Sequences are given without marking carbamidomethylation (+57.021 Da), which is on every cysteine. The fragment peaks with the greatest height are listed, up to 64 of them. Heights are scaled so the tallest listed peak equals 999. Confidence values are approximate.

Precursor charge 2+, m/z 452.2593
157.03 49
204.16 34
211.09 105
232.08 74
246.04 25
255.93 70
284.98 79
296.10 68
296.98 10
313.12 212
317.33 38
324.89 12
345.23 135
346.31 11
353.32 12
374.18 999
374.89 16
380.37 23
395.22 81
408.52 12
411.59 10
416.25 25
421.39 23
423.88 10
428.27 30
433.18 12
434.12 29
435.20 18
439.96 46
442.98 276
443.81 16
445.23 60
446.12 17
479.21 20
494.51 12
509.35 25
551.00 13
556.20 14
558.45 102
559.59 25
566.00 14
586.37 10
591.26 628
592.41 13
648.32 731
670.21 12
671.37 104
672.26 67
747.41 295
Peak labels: 232.08 -> y2 +GR, 395.22 -> y3 +Y, 591.26 -> y5 +PV, 648.32 -> y6 +G, 747.41 -> y7 +V, 374.18 -> y7++, 313.12 -> b4, 509.35 -> b6 +PV, 672.26 -> b7 +Y, 442.98 -> p-H2O++, 592.41 -> y5 isotope
Potential peptides: {"GVVGPVYGR": 0.99}
Theoretical neutral mass: 902.4974 Da
Error: +7.3 ppm
Matched intensity: 72%
Neutral mass: 902.504 Da
Order not shown by the fragments: G1-V2, P5-V6, G8-R9

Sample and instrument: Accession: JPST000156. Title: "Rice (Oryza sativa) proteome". Sample organism: Oryza sativa. Conditions of this sample: material: undifferentiated cultured cells; extract: tryptic digest; fraction: IEF fraction 5. Protein digestion was performed with trypsin. MS used: LTQ Orbitrap. Fragment m/z values are accurate only to about 0.5.